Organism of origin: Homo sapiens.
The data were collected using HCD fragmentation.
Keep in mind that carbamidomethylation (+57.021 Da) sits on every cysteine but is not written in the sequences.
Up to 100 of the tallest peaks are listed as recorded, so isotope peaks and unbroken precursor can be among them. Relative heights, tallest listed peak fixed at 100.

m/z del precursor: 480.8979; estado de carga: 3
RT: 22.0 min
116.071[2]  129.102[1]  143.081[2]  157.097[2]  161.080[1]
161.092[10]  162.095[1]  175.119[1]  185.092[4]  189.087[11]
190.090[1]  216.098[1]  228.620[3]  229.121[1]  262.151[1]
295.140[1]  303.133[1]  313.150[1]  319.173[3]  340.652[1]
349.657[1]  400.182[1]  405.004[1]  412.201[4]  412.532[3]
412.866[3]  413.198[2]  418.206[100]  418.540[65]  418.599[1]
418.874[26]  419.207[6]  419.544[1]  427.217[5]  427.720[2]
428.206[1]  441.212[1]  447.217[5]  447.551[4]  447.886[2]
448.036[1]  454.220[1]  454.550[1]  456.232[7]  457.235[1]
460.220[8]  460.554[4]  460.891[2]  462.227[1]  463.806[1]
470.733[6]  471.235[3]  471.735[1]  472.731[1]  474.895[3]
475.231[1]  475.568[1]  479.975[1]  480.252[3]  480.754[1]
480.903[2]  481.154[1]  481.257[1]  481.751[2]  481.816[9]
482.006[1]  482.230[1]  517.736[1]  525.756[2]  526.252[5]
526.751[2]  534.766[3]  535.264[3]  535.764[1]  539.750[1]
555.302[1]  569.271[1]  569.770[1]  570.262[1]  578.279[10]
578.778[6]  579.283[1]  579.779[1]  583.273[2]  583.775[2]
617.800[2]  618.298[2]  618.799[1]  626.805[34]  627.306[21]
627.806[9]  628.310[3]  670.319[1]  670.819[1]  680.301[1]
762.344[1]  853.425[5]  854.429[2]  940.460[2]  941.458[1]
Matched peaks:
ion	m/z
y1+ +R	175.119
y2+ +S	262.151
y3+ +G	319.173
y4+ +H	456.232
y4++	228.620
y5+ +V	555.302
y8+ +PNS	853.425
y8++	427.217
y9+ +S	940.460
y9++	470.733
y10++ +Q	534.766
y11++ +S	578.279
y12++ +P	626.805
y12+++	418.206
y13++ +S	670.319
y13+++	447.217
b2+ +TS	189.087
y10-H2O++	525.756
y10-NH3++	526.252
y11-H2O++	569.271
y12-H2O++	617.800
y12-NH3++	618.298
a2+	161.092
parent-H2O+++	474.895
parent+++	480.903
SP-CO internal	157.097
SP internal	185.092
SQ internal	216.098
PSQ-H2O internal	295.140
SQS internal	303.133
PSQ internal	313.150
SPSQ internal	400.182
PNSVH internal	535.264
a2+ M+1	162.095
b2+ M+1	190.090
y4++ M+1	229.121
y12+++ M+1	418.540
y12+++ M+2	418.874
y12+++ M+3	419.207
y8++ M+1	427.720
y13+++ M+1	447.551
y13+++ M+2	447.886
y4+ M+1	457.235
y9++ M+1	471.235
y9++ M+2	471.735
parent-H2O+++ M+1	475.231
parent-H2O+++ M+2	475.568
y10-NH3++ M+1	526.751
y11-H2O++ M+1	569.770
y11++ M+1	578.778
y11++ M+2	579.283
y12-NH3++ M+1	618.799
y12++ M+1	627.306
y12++ M+2	627.806
y12++ M+3	628.310
y13++ M+1	670.819
y8+ M+1	854.429
y9+ M+1	941.458
Top candidate: TSPSQSPNSVHGSR
Chance of being right: 99%
Molecular formula: C57H93N21O23
Precursor error: -2.4 ppm
Share of listed intensity explained: 87%
Backbone bonds with an ion: 11 of 13
Protein match: Rabenosyn-5 (RBSN, Q9H1K0)
Neutral mass: 1439.672 Da